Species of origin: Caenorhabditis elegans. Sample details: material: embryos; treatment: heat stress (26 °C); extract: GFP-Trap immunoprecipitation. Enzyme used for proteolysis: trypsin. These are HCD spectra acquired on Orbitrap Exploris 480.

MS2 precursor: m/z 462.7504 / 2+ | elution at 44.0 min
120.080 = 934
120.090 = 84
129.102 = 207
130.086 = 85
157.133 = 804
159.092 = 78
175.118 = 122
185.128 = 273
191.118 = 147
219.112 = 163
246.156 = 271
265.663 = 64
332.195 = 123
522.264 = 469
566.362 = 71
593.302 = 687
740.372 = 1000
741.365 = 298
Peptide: ALFAFEAR, probability 99%
PTMs: none
Molecular formula: C44H65N11O11
Monoisotopic mass: 923.4865 Da
Precursor mass error: -0.3 ppm
Matched intensity: 85%
Bond coverage: 5 of 7
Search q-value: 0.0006
Protein's organism: Caenorhabditis elegans
Order not fixed by the main ion series: A1-L2, F5-E6
Interpreted peaks: 120.080 Imm-F; 157.133 a2+; 175.118 y1+; 185.128 b2+; 191.118 int. FA-CO; 219.112 int. FA; 246.156 y2+; 332.195 b3+; 522.264 y4+; 593.302 y5+; 740.372 y6+